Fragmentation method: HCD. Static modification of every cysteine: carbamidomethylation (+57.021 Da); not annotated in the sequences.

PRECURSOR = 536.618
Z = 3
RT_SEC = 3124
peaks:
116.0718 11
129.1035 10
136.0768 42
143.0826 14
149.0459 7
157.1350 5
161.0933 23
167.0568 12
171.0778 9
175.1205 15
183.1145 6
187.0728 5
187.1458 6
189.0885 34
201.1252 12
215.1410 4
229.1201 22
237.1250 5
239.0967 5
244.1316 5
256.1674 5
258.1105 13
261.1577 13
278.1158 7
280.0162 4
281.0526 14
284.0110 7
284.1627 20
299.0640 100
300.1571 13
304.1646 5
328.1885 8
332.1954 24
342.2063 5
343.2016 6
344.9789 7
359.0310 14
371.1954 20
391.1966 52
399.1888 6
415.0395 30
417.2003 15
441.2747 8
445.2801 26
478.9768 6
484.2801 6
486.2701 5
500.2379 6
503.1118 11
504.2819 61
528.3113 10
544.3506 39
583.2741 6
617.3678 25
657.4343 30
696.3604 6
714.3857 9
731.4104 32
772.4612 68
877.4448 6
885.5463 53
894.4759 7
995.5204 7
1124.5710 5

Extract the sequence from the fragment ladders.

The precursor m/z of 536.618 at charge 3+ translates to a neutral mass of 1606.832 Da.

From the C-terminus, the y series, with water plus one proton (19.018) as its origin:
y1 175.1205: +156.1027 = R
y2 304.1646: +129.0441 = E
y3 391.1966: +87.0320 = S
y4 504.2819: +113.0853 = L/I
y5 617.3678: +113.0859 = L/I
y6 731.4104: +114.0426 = N
y7 894.4759: +163.0655 = Y
y8 995.5204: +101.0445 = T
y9 1124.5710: +129.0506 = E
Between the last y ion and the whole peptide (MH+): 483.27 = an unresolved gap

b series, read from the N-terminus, beginning at a proton (1.007):
b2 229.1201: +228.1128 = a gap consistent with D + L/I, or E + V, or M + P
b3 300.1571: +71.0370 = A
b4 371.1954: +71.0383 = A
b5 484.2801: +113.0847 = L/I
b? 877.4448: +393.1647 = an unresolved gap

These singly charged ions give only part of the sequence: {228.1128}AALETYNLLSER. L stands for leucine or isoleucine, which have the same mass.

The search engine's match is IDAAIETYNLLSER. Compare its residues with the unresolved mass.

228.1128 Da is ID, whose residues add up to 228.111.
Calculated mass 1606.820 Da; observed 1606.832 Da.

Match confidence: 99%
Assignments: 504.2819 y4, 391.1966 y3, 136.0768 imm. Y, 731.4104 y6, 617.3678 y5, 229.1201 b2, 371.1954 b4, 175.1205 y1, 258.1105 internal DAA, 300.1571 b3, 201.1252 a2, 714.3857 y6-NH3, 995.5204 y8, 894.4759 y7, 343.2016 a4, 484.2801 b5, 696.3604 b7-H2O, 877.4448 b8, 1124.5710 y9, 304.1646 y2, 244.1316 y4-NH3++, 486.2701 y4-H2O, 256.1674 internal AAI